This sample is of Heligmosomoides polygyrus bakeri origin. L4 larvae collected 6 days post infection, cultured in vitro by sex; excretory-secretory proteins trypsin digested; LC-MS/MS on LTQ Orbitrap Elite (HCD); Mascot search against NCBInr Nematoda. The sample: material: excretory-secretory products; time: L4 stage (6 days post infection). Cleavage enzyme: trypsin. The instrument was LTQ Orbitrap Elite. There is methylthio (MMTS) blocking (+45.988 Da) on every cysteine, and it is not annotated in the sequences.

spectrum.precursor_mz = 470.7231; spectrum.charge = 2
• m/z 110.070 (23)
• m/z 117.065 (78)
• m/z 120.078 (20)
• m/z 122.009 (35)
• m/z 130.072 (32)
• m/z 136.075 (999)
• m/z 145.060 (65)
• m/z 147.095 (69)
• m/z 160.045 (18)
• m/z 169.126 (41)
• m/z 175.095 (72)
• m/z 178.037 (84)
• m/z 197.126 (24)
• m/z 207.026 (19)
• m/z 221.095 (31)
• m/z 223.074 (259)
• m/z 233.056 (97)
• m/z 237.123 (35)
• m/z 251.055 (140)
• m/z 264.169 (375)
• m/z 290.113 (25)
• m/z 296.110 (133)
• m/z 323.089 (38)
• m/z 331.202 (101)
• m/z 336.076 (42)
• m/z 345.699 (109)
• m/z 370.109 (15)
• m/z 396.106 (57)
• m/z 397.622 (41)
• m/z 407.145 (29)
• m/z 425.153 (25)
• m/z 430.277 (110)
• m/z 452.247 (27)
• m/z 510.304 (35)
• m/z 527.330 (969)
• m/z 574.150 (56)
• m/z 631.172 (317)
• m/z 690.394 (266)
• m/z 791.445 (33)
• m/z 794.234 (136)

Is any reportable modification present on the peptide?
Modifications to report: none.

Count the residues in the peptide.
8 amino acid residues.

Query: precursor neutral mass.
Neutral mass = 2 × (m/z − 1.00728) = 939.432 Da.

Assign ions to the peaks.
430.277 (y4); 527.330 (y5); 264.169 (y5++); 690.394 (y6); 345.699 (y6++); 791.445 (y7); 251.055 (b2); 510.304 (y5-NH3); 396.106 (b3-H2O); 122.009 (a1); 136.075 (immonium Y)

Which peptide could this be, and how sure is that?
CTYPVGVR - 0.99

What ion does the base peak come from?
mz=136.075; ion=immonium Y; description=the immonium ion of tyrosine

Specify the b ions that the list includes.
b2.